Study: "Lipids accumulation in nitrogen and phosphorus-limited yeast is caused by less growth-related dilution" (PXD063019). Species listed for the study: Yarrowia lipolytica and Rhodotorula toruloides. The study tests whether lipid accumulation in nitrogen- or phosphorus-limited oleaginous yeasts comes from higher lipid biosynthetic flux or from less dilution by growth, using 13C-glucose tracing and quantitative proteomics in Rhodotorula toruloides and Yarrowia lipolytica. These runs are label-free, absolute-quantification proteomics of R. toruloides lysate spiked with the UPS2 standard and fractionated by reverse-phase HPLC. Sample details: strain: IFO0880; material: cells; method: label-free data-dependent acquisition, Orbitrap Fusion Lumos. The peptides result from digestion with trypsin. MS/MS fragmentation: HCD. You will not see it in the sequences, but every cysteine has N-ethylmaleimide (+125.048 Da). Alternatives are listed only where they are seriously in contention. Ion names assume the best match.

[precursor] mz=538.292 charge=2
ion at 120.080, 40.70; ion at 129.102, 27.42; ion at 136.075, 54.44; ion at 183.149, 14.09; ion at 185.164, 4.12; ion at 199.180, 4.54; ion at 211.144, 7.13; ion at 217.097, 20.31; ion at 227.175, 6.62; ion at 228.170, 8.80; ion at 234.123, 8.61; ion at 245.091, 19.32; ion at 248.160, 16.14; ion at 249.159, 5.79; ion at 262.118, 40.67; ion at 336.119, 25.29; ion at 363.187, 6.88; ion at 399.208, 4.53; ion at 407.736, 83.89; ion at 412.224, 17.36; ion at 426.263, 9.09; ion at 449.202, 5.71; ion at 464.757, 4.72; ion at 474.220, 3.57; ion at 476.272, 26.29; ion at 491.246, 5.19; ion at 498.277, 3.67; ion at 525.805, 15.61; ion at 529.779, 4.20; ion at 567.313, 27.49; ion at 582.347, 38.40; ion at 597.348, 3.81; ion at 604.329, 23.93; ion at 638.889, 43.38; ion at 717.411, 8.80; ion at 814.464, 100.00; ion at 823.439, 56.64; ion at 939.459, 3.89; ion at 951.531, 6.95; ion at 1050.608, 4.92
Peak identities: 248.16 -> y2 +TK | 363.19 -> y3 +D | 491.25 -> y4 +Q | 604.33 -> y5 +L | 717.41 -> y6 +I | 814.46 -> y7 +P | 407.74 -> y7^2 | 464.76 -> y8^2 +N | 262.12 -> b2 +FN | 129.10 -> y1-H2O | 474.22 -> y4-NH3 | 245.09 -> b2-NH3 | 234.12 -> a2 | 529.78 -> parent-NH3^2 | 183.15 -> internal PI-CO | 199.18 -> internal IL-CO | 211.14 -> internal PI | 227.18 -> internal IL | 567.31 -> internal PILQD | 120.08 -> immonium F
Hits:
  FNPILQDTK [near certain, 99%]
Modified residues: none
Share of listed intensity explained: 56%
Cleavages seen: 7 of 8
Measured neutral mass: 1074.569 Da
Order taken from the database: T8-K9
Probably co-isolated: DGYIIVKPEVVHSR (3+), giving 336.12 -> b3 | 399.21 -> y3 | 449.20 -> b4 | 498.28 -> y4 | 597.35 -> y5 | 823.44 -> y7 | 951.53 -> y8 | 1050.61 -> y9